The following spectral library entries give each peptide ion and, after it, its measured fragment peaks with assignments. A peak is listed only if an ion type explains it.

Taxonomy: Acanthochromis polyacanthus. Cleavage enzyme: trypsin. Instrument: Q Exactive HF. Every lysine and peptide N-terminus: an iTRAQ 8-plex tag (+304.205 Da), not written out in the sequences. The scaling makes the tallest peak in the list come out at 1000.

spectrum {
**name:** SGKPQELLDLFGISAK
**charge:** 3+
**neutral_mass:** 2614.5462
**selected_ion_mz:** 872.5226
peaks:
(305.211,669) (cleaved tag)
(355.162,190) (internal-PQE)
(392.241,272) (b1)
(441.282,82) (b3 2+)
(451.315,982) (y1)
(522.354,450) (y2)
(609.387,1000) (y3)
(618.359,84) (b6 2+)
(674.902,209) (b7 2+)
(696.357,77) (internal-PQELLD)
(722.470,251) (y4)
(779.489,803) (y5)
(788.961,534) (b9 2+)
(845.495,84) (b10 2+)
(881.567,317) (b3)
(926.560,493) (y6)
(947.535,89) (b12 2+)
(1039.648,307) (y7)
(1154.660,217) (y8)
}
Probability: 99%

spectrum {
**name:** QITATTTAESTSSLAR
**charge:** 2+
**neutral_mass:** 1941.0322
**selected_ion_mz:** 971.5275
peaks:
(112.087,37) (imm. R-NH3)
(158.093,33) (y1-NH3)
(175.119,393) (y1)
(305.209,210) (cleaved tag)
(405.273,95) (a1)
(433.268,1000) (b1)
(518.363,39) (a2)
(546.354,255) (b2)
(647.396,120) (b3)
(718.439,86) (b4)
(721.383,137) (y7)
(921.460,32) (y9)
(1022.508,82) (y10)
(1123.554,49) (y11)
(1221.644,35) (b9)
(1224.597,140) (y12)
(1295.631,142) (y13)
(1396.694,308) (y14)
(1509.779,252) (y15)
}
Probability: 90%

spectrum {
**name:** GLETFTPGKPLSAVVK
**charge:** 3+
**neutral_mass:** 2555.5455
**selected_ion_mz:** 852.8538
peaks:
(305.210,522) (cleaved tag)
(362.232,570) (b1)
(369.211,82) (internal-PLSA)
(447.322,197) (a2)
(451.315,1000) (y1)
(468.277,364) (internal-PLSAV)
(475.316,405) (b2)
(550.383,518) (y2)
(604.358,537) (b3)
(649.451,184) (y3)
(687.400,67) (b4-H2O)
(705.402,252) (b4)
(720.492,215) (y4)
(770.447,60) (b9 2+)
(802.514,53) (y10 2+)
(807.519,238) (y5)
(935.509,327) (b6-H2O)
(953.522,531) (b6)
(1017.659,836) (y7)
(1604.018,53) (y10)
}
Probability: 99%

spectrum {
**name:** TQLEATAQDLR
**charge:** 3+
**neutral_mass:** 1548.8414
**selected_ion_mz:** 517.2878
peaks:
(101.071,192) (imm. Q)
(102.055,249) (imm. E)
(175.119,575) (y1)
(288.203,1000) (y2)
(403.229,85) (y3)
(531.288,190) (y4)
(534.316,109) (b2)
(602.324,271) (y5)
(629.388,215) (b3-H2O)
(703.373,352) (y6)
(758.429,114) (b4-H2O)
(774.409,430) (y7)
(885.442,108) (y8-H2O)
(903.450,172) (y8)
}
Probability: 99%

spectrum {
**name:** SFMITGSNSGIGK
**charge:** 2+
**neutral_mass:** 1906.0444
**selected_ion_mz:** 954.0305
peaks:
(305.210,355) (cleaved tag)
(392.241,668) (b1)
(451.316,461) (y1)
(508.337,783) (y2)
(511.316,248) (a2)
(521.301,199) (b2-H2O)
(539.311,531) (b2)
(621.421,111) (y3)
(642.357,259) (a3)
(670.351,1000) (b3)
(678.445,184) (y4)
(755.443,133) (a4)
(765.479,148) (y5)
(783.436,592) (b4)
(866.477,125) (b5-H2O)
(879.521,141) (y6)
(884.483,210) (b5)
(941.512,88) (b6)
(945.511,59) (p-NH3 2+)
(966.551,100) (y7)
(1010.530,58) (b7-H2O)
(1023.571,280) (y8)
(1028.532,101) (b7)
(1124.613,400) (y9)
(1142.586,135) (b8)
(1237.706,184) (y10)
(1286.632,130) (b10)
(1368.753,97) (y11)
(1371.722,59) (a11)
(1399.727,104) (b11)
(1456.724,82) (b12)
(1515.805,98) (y12)
}
Probability: 99%